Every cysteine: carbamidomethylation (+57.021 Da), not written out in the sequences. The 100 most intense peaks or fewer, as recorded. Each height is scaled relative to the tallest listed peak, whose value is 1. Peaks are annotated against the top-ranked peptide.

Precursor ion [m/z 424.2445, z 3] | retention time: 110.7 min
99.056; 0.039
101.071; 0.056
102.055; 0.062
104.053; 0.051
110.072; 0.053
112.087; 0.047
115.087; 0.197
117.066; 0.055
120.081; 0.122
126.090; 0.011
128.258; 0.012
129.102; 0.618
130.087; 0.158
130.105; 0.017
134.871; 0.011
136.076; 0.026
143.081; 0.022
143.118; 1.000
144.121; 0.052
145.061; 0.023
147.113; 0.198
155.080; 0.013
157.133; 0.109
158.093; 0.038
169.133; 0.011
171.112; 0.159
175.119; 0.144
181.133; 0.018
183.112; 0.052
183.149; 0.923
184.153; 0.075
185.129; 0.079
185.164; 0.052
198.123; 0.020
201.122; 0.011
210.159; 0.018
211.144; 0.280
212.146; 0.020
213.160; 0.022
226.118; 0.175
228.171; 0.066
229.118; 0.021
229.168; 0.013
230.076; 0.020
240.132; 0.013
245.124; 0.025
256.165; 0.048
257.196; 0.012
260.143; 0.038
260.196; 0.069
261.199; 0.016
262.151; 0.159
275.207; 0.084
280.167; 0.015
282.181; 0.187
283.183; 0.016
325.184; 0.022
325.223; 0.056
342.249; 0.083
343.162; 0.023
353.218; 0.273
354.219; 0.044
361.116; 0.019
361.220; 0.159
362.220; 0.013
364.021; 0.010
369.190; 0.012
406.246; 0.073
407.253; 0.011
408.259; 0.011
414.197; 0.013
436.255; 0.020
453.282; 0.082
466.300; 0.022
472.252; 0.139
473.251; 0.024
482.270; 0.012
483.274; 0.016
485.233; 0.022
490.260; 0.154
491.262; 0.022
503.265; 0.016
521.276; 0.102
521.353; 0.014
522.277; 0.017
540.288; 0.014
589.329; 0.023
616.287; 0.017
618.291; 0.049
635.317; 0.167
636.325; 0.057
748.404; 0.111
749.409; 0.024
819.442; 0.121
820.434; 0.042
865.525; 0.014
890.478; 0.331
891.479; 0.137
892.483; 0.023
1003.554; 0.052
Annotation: 147.113 [y1 +K], 275.207 [y2 +K], 406.246 [y3 +M], 521.276 [y4 +D], 635.317 [y5 +N], 748.404 [y6 +I], 819.442 [y7 +A], 890.478 [y8 +A], 1003.554 [y9 +I], 171.112 [b2 +GL], 129.102 [y1-H2O], 130.087 [y1-NH3], 257.196 [y2-H2O], 503.265 [y4-H2O], 618.291 [y5-NH3], 143.118 [a2], 256.165 [IAA internal], 282.181 [PIA internal], 343.162 [IND internal], 353.218 [PIAA internal], 361.116 [NDM internal], 414.197 [AIND internal], 466.300 [PIAAI internal], 104.053 [imm(M)], 130.105 [y1-H2O 13C], 144.121 [a2 13C], 283.183 [PIA internal 13C], 354.219 [PIAA internal 13C], 407.253 [y3 13C], 522.277 [y4 13C], 636.325 [y5 13C], 749.409 [y6 13C], 891.479 [y8 13C], 892.483 [y8 13C2]
Call: GLPIAAINDMKK
Confidence: 99%
Formula: C56H99N15O16S
Source protein: Mitochondrial pyruvate carrier 1 (MPC1, Q9Y5U8)
Protein positions: 35-46
Taxon: Homo sapiens
Neutral mass: 1269.712 Da
Order taken from the database: G1-L2

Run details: The sample analysed here came from Homo sapiens. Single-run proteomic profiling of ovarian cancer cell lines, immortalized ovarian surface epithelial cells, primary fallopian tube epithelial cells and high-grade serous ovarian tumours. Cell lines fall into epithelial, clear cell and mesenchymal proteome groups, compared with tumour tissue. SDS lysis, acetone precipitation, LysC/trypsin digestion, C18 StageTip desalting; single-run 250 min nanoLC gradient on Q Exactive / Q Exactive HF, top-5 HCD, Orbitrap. For these spectra the fragmentation method was HCD.